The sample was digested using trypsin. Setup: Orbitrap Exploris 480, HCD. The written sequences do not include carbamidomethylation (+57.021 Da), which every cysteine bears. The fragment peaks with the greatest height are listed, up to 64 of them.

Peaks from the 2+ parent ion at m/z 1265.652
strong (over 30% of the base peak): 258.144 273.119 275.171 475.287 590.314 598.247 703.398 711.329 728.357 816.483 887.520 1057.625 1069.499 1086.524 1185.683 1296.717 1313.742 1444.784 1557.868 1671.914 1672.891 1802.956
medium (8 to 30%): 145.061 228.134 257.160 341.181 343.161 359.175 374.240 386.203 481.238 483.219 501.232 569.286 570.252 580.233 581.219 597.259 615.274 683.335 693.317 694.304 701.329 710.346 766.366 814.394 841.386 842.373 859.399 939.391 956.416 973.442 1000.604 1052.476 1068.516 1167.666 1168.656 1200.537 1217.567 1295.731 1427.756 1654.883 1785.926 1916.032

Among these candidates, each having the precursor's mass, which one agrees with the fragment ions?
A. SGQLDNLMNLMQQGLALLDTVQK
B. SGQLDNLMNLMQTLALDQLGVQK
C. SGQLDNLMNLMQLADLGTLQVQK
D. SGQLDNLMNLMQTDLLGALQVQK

A
For the b and y ions, the match counts are 26 for A, 19 for B, 19 for C and 19 for D.

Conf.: 99%
Peak annotations: 275.171: y2, 374.240: y3, 475.287: y4, 590.314: y5, 703.398: y6, 816.483: y7, 887.520: y8, 1000.604: y9, 1057.625: y10, 1185.683: y11, 1313.742: y12, 1444.784: y13, 1557.868: y14, 1671.914: y15, 1802.956: y16, 1916.032: y17, 145.061: b2, 273.119: b3, 386.203: b4, 501.232: b5, 615.274: b6, 728.357: b7, 859.399: b8, 973.442: b9, 1086.524: b10, 1217.567: b11, 257.160: y2-H2O, 258.144: y2-NH3, 1167.666: y11-H2O, 1168.656: y11-NH3, 1295.731: y12-H2O, 1296.717: y12-NH3, 1427.756: y13-NH3, 1654.883: y15-NH3, 1785.926: y16-NH3, 483.219: b5-H2O, 597.259: b6-H2O, 598.247: b6-NH3, 710.346: b7-H2O, 711.329: b7-NH3, 841.386: b8-H2O, 842.373: b8-NH3, 956.416: b9-NH3, 1068.516: b10-H2O, 1069.499: b10-NH3, 1200.537: b11-NH3, 228.134: int(NL), 343.161: int(LDN), 359.175: int(NLM)